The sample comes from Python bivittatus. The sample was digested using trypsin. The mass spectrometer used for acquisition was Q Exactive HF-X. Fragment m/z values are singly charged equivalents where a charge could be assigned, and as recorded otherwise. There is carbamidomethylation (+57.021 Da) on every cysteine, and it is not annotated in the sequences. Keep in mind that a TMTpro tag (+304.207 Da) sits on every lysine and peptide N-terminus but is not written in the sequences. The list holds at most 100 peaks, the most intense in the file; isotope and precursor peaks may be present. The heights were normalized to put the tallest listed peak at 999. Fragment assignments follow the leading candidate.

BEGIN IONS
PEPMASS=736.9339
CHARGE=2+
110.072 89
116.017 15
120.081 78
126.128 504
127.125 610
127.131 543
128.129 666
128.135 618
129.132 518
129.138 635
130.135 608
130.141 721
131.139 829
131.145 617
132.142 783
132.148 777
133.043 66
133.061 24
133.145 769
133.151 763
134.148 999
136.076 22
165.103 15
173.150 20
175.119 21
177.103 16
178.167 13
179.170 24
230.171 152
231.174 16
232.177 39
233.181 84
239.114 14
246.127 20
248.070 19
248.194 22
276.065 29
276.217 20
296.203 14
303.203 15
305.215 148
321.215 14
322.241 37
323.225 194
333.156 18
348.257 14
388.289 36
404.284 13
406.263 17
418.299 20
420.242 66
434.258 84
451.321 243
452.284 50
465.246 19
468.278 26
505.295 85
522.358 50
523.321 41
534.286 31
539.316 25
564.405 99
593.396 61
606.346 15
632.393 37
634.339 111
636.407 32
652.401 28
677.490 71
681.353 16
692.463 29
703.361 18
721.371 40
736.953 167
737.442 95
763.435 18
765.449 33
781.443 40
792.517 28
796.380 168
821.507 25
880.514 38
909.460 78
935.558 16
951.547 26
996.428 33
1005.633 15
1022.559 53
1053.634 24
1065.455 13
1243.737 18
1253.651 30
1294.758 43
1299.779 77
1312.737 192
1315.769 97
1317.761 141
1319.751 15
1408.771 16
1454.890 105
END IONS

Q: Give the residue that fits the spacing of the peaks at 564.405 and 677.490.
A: The observed gap, 113.085, agrees with the residue mass of leucine or isoleucine (L/I), 113.084.

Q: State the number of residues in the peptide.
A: Number of residues: 7.

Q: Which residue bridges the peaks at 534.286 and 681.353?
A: Delta = 147.067; match: phenylalanine (F) (residue mass 147.068).

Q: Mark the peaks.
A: y1 (451.32); y2 (564.41); y3 (677.49); y4 (792.52); y6 (1053.63); b1 (420.24); b2 (534.29); b3 (681.35); b4 (796.38); b5 (909.46); b6 (1022.56); immonium F (120.08); tag ion (305.22); tag reporter (126.13); tag reporter (127.13); tag reporter (127.13); tag reporter (128.13); tag reporter (128.14); tag reporter (129.13); tag reporter (129.14); tag reporter (130.14); tag reporter (130.14); tag reporter (131.14); tag reporter (131.15); tag reporter (132.14); tag reporter (132.15); tag reporter (133.15); tag reporter (133.15); tag reporter (134.15)

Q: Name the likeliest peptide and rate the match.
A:
1) DNFDILK, 0.99